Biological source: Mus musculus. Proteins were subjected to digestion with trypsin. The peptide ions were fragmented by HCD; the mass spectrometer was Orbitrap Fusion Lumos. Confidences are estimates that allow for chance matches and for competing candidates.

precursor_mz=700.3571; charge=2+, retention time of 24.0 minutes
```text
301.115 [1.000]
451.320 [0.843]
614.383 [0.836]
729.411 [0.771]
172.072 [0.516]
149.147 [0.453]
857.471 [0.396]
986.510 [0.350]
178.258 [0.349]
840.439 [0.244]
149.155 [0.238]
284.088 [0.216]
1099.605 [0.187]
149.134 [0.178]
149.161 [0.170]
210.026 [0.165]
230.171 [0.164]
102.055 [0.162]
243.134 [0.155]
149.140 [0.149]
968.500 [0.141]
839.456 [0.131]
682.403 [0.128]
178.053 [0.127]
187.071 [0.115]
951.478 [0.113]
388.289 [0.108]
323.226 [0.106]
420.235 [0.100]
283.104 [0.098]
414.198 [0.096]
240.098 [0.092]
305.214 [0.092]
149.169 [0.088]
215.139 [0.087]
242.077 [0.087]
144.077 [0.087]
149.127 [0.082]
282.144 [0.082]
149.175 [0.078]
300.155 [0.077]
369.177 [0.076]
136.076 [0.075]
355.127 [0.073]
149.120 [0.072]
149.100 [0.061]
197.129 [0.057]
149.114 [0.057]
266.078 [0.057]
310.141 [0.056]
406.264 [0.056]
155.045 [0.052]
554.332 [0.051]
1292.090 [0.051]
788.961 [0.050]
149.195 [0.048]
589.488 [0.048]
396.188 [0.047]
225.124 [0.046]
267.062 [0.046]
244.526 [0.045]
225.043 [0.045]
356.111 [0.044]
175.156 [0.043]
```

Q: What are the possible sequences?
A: NGELEQDYK[TMTpro]
Chance of being right: 99%

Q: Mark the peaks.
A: 102.06 = imm. E, 136.08 = imm. Y, 144.08 = a2, 155.05 = b2-NH3, 172.07 = b2, 187.07 = internal GE, 215.14 = internal EL-CO, 225.12 = internal EL-H2O, 243.13 = internal EL, 282.14 = internal GEL-H2O, 283.10 = b3-H2O, 284.09 = b3-NH3, 300.16 = internal GEL, 301.12 = b3, 305.21 = cleaved tag, 396.19 = b4-H2O, 414.20 = b4, 420.24 = y4-H2O^2+, 451.32 = y1, 614.38 = y2, 729.41 = y3, 839.46 = y4-H2O, 840.44 = y4-NH3, 857.47 = y4, 968.50 = y5-H2O, 986.51 = y5, 1099.61 = y6

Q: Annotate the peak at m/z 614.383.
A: The signal at m/z 614.383 corresponds to y2, namely the last 2 residues (YK), charge 1+.